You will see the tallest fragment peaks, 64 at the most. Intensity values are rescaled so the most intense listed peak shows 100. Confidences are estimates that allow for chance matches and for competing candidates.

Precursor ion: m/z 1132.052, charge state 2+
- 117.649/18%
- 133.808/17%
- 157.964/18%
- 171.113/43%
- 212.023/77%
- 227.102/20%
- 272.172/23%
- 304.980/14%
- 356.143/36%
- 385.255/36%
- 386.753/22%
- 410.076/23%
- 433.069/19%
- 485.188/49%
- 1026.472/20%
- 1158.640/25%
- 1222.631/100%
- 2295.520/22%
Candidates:
- VAGTPEEEVEPM[Oxidation]YGPLYLPR (0.60)
Precursor neutral mass: 2262.089 Da
Fragment annotation:
b2 171.113
y2 272.172
internal-PEE 356.143
y3 385.255
internal-PEEE 485.188
y10 1222.631

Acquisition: The sample was obtained from Bacillus subtilis subsp. subtilis str. 168. Experimental condition: strain: 168. The protease used was trypsin. The experiment used Q Exactive as its mass spectrometer.